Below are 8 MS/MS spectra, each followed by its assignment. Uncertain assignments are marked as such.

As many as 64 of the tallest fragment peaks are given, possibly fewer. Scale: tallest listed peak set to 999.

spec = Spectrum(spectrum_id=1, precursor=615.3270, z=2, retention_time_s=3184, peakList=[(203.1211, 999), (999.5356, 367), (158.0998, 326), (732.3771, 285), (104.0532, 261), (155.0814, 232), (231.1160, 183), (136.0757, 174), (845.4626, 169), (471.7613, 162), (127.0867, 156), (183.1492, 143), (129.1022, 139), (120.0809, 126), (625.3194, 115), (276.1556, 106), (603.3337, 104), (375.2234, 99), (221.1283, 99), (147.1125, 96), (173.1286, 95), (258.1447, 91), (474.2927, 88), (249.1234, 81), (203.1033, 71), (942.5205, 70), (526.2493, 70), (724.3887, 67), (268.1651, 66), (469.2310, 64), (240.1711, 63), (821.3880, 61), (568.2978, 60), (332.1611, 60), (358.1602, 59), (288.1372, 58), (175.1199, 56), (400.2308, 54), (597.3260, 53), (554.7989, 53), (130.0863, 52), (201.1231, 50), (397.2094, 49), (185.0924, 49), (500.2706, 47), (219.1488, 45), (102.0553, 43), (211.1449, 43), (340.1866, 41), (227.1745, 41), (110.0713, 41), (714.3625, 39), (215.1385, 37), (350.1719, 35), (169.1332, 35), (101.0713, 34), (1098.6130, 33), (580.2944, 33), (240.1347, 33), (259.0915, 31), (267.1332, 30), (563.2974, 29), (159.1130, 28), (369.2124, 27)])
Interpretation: MVGPIEEVVEK
Certainty: almost certain, 99%
Molecular formula: C54H92N12O18S; Theoretical neutral mass: 1228.6373 Da; Precursor error: +1.7 ppm; Intensity explained: 67%
Annotated peaks: imm E = 102.0553, imm M = 104.0532, internal GP-CO = 127.0867, y1-H2O = 129.1022, y1-NH3 = 130.0863, y1 = 147.1125, internal GP = 155.0814, internal PI-CO = 183.1492, a2 = 203.1211, internal PI = 211.1449, b2 = 231.1160, y2-H2O = 258.1447, internal EE = 259.0915, internal GPI = 268.1651, y2 = 276.1556, b3 = 288.1372, internal PIE = 340.1866, internal EEV = 358.1602, y3 = 375.2234, internal GPIE = 397.2094, internal PIEE = 469.2310, y8++ = 471.7613, y4 = 474.2927, y9++ = 500.2706, internal PIEEV = 568.2978, y5 = 603.3337, y6-H2O = 714.3625, y6 = 732.3771, y7 = 845.4626, y8 = 942.5205, y9 = 999.5356, y10 = 1098.6130

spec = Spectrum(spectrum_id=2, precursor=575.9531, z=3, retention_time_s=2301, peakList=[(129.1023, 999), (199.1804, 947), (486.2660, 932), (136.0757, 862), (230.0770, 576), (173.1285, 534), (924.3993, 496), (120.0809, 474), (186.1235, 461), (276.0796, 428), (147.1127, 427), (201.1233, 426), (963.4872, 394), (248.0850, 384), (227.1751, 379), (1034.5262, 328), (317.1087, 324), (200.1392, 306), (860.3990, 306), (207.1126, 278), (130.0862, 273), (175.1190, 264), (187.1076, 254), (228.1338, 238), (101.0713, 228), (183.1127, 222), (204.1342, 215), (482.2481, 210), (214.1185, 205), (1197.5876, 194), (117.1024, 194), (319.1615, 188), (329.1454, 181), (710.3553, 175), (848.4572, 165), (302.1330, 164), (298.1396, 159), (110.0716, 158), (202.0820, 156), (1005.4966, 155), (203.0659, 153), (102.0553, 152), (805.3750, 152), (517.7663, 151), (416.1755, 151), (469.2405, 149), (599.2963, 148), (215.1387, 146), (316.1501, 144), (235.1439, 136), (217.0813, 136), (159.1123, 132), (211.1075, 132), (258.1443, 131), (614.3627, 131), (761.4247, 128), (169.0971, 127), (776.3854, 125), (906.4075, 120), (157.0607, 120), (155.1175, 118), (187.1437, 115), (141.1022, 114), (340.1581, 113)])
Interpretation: LSDNVYAN[Deamidated]SFKPNQK
Certainty: almost certain, 99%
Molecular formula: C76H116N20O26; Theoretical neutral mass: 1724.8370 Da; Precursor error: +0.3 ppm; Intensity explained: 49%; Protein: H/ACA ribonucleoprotein complex subunit 1 (Gar1, Q7KVQ0); Species: Drosophila melanogaster
Annotated peaks: imm Q = 101.0713, imm F = 120.0809, y1-H2O = 129.1023, y1-NH3 = 130.0862, imm Y = 136.0757, y1 = 147.1127, a2 = 173.1285, b2-H2O = 183.1127, b2 = 201.1233, y2-NH3 = 258.1443, b3-H2O = 298.1396, b3 = 316.1501, internal SDN = 317.1087, internal DNV = 329.1454, internal PNQ = 340.1581, internal SDNV = 416.1755, y4-NH3 = 469.2405, y8++ = 482.2481, y4 = 486.2660, y9++ = 517.7663, y10++ = 599.2963, y5 = 614.3627, y6 = 761.4247, y7 = 848.4572, y8 = 963.4872, y9 = 1034.5262, y10 = 1197.5876

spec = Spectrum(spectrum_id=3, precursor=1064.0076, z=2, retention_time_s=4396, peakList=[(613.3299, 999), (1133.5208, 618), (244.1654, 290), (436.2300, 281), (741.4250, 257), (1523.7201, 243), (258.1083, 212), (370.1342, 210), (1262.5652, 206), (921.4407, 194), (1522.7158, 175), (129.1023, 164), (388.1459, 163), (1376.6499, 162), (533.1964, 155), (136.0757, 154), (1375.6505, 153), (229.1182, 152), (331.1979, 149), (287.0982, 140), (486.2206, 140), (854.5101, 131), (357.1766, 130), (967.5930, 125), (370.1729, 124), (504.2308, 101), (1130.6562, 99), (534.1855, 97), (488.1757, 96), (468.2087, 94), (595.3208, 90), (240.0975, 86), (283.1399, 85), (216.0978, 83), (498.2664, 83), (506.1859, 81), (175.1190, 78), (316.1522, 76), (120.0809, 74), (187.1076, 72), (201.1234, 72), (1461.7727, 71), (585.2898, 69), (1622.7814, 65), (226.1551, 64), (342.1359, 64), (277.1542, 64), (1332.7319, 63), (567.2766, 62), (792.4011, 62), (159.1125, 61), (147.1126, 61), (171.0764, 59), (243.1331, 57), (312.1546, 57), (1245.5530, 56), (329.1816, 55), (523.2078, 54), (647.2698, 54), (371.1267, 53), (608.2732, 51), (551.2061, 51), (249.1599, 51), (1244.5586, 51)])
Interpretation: TSSVEVFLEPDEQIDNFR at M+2
Certainty: almost certain, 99%
Molecular formula: C93H141N23O34; Theoretical neutral mass: 2124.0011 Da; Intensity explained: 37%; Protein: SD10041p (IKKepsilon, Q86PE7); Species: Drosophila melanogaster
Annotated peaks: imm F = 120.0809, b2-H2O = 171.0764, y1 = 175.1190, b3-H2O = 258.1083, internal SVE = 316.1522, b4-H2O = 357.1766, y3 = 436.2300, b5-H2O = 486.2206, b5 = 504.2308, b6-H2O = 585.2898, y6 = 792.4011, y7 = 921.4407, y9 = 1133.5208, y10-H2O = 1244.5586, y10-H2O M+1 = 1245.5530, y10 = 1262.5652, y11 = 1375.6505, y11 M+1 = 1376.6499, y12 = 1522.7158, y12 M+1 = 1523.7201

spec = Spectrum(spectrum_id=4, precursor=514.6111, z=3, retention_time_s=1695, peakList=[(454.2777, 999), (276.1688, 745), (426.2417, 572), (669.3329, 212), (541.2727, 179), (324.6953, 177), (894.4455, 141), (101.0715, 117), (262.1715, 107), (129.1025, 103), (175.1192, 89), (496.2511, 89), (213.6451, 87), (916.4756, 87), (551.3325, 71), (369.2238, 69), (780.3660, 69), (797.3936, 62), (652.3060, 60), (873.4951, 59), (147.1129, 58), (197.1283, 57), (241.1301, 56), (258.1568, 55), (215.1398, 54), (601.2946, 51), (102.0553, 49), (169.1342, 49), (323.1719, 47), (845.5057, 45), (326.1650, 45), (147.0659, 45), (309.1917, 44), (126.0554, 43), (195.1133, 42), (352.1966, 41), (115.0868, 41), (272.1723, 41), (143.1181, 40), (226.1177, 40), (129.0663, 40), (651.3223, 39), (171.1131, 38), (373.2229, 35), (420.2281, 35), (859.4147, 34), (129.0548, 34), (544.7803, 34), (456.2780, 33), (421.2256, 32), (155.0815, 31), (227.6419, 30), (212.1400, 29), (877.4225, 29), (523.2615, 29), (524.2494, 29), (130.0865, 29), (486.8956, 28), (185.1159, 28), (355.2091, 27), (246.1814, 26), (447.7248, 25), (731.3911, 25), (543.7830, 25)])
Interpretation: TRPVPPPQQN[Deamidated]GPPR
Certainty: almost certain, 99%
Molecular formula: C67H108N22O20; Theoretical neutral mass: 1540.8110 Da; Precursor error: +0.3 ppm; Intensity explained: 78%; Protein: Cleavage and polyadenylation specificity factor subunit 6 (Cpsf6, Q9VSH4); Species: Drosophila melanogaster
Annotated peaks: imm Q = 101.0715, internal GP = 155.0815, internal PV-CO = 169.1342, y1 = 175.1192, y3++ = 185.1159, internal PP = 195.1133, internal PV = 197.1283, internal PQ = 226.1177, b4++ = 227.6419, b2-NH3 = 241.1301, b2 = 258.1568, y2 = 272.1723, b5++ = 276.1688, internal PPQ = 323.1719, b6++ = 324.6953, y3-NH3 = 352.1966, b3 = 355.2091, y3 = 369.2238, b7++ = 373.2229, internal PPPQ = 420.2281, y4 = 426.2417, y8++ = 447.7248, b4 = 454.2777, y9++ = 496.2511, y5-NH3 = 524.2494, y5 = 541.2727, y10++ = 544.7803, b5 = 551.3325, y6-NH3 = 652.3060, y6 = 669.3329, y7-NH3 = 780.3660, y7 = 797.3936, a8 = 845.5057, b8 = 873.4951, y8-NH3 = 877.4225, y8 = 894.4455

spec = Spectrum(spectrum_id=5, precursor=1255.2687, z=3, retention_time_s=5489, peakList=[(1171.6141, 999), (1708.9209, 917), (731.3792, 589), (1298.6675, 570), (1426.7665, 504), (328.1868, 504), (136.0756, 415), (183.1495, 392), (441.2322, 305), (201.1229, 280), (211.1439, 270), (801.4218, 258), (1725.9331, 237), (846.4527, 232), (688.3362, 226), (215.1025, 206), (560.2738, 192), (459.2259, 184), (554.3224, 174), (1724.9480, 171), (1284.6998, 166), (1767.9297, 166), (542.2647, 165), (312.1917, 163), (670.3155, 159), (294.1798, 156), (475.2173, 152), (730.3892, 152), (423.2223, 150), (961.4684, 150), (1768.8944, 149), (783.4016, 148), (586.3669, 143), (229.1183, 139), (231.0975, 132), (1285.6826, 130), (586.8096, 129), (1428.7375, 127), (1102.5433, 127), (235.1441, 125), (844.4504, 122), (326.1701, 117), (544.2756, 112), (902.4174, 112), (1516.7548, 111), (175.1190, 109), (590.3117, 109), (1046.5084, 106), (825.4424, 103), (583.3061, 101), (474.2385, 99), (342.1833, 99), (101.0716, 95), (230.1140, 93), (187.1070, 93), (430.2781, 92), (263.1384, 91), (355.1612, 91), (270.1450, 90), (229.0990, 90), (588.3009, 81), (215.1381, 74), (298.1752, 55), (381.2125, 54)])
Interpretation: STPTASGASNADQYDNIDDIPITELPLDMEGVAALR at M+3
Certainty: about even, 50%
Annotated peaks: imm Q = 101.0716, imm Y = 136.0756, y1 = 175.1190, y4 = 430.2781, y6 = 586.3669, y8 = 846.4527, y11 = 1171.6141, y12 = 1284.6998

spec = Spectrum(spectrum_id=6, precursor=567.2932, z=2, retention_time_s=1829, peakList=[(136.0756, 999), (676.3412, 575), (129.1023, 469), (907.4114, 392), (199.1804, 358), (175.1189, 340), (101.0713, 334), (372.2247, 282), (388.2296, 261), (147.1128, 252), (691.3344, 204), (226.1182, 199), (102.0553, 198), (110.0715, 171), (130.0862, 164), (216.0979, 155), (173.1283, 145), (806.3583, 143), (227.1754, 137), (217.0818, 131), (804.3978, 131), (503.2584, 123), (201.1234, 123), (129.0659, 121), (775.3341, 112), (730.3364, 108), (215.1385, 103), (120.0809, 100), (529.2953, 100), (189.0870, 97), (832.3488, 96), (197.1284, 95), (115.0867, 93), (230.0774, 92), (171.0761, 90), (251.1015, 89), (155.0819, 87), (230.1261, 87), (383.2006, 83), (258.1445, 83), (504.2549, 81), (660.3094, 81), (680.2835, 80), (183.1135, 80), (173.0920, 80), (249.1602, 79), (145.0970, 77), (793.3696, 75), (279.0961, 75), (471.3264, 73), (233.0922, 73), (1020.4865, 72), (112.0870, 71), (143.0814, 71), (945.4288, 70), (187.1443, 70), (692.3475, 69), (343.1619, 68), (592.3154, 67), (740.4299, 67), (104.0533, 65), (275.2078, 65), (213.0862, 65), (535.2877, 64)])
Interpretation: LSQQPEQFR at M+1
Certainty: almost certain, 98%
Molecular formula: C49H77N15O16; Theoretical neutral mass: 1131.5673 Da; Intensity explained: 22%; Protein: Rho GTPase activating protein at 15B, isoform C (RhoGAP15B, Q9VX92); Species: Drosophila melanogaster
Annotated peaks: imm Q = 101.0713, imm E = 102.0553, imm R-NH3 = 112.0870, imm F = 120.0809, a2 = 173.1283, y1 = 175.1189, b2-H2O = 183.1135, b2 = 201.1234, y5 = 676.3412, b7-H2O = 793.3696, y6 = 804.3978

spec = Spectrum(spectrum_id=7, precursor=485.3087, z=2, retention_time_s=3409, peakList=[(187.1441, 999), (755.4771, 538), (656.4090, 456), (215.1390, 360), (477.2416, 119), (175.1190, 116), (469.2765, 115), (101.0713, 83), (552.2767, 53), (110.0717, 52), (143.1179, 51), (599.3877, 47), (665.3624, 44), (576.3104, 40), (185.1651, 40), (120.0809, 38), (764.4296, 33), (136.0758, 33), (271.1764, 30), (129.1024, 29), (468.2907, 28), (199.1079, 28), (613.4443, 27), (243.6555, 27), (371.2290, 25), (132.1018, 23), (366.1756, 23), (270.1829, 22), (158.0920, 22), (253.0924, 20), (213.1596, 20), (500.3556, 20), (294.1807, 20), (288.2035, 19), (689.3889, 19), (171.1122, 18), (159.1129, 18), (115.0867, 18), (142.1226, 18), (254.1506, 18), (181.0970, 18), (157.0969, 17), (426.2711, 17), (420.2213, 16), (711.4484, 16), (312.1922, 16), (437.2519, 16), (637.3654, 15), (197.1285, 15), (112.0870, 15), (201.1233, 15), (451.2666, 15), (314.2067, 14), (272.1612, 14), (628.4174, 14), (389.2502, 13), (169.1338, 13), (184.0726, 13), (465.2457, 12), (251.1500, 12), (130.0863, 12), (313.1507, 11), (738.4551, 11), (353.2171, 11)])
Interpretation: TLVGLPTIR
Certainty: almost certain, 99%
Molecular formula: C44H80N12O12; Theoretical neutral mass: 968.6019 Da; Precursor error: +1.0 ppm; Intensity explained: 78%
Annotated peaks: imm R-NH3 = 112.0870, internal VG-CO = 129.1024, internal GL-CO = 143.1179, internal VG = 157.0969, y1-NH3 = 158.0920, internal GL = 171.1122, y1 = 175.1190, internal PT-H2O = 181.0970, internal LV-CO = 185.1651, a2 = 187.1441, b2-H2O = 197.1285, internal PT = 199.1079, internal LV = 213.1596, b2 = 215.1390, y4++ = 243.6555, internal LVG = 270.1829, y2-NH3 = 271.1764, y2 = 288.2035, internal LPT-H2O = 294.1807, internal LPT = 312.1922, b3 = 314.2067, b4-H2O = 353.2171, b4 = 371.2290, y3 = 389.2502, y8-NH3++ = 426.2711, y4-H2O = 468.2907, y4-NH3 = 469.2765, y5 = 599.3877, y6 = 656.4090, y7-NH3 = 738.4551, y7 = 755.4771

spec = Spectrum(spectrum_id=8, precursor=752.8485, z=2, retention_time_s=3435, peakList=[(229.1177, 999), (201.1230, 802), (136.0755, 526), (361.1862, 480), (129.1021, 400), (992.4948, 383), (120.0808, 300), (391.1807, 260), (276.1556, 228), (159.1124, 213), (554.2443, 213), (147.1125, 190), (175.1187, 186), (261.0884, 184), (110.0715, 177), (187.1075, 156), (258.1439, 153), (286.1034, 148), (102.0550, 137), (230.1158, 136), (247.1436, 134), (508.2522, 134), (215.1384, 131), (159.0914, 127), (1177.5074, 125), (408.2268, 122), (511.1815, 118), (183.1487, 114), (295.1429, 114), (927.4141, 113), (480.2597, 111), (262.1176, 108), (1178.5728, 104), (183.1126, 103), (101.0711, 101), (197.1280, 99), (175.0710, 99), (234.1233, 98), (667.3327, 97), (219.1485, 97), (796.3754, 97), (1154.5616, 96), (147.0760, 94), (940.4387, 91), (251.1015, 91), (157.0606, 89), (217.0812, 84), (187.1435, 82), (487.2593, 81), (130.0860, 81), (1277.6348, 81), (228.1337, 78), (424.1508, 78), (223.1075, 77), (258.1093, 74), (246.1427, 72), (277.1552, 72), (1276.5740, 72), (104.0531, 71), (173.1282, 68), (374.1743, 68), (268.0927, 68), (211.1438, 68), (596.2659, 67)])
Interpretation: VEVSYMEIYN[Deamidated]EK
Certainty: almost certain, 99%
Molecular formula: C67H101N13O24S; Theoretical neutral mass: 1503.6803 Da; Precursor error: +1.4 ppm; Intensity explained: 46%
Annotated peaks: imm E = 102.0550, imm M = 104.0531, y1-H2O = 129.1021, y1-NH3 = 130.0860, imm Y = 136.0755, y1 = 147.1125, a2 = 201.1230, b2 = 229.1177, y2-H2O = 258.1439, y2 = 276.1556, internal MEI = 374.1743, y3 = 391.1807, internal YME = 424.1508, internal SYME = 511.1815, y4 = 554.2443, y5 = 667.3327, y6 = 796.3754, y7 = 927.4141, y9 = 1177.5074, y10 = 1276.5740

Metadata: The sample is from Drosophila melanogaster. Proteolysis was carried out with trypsin. Instrument = Q Exactive; fragmentation = HCD.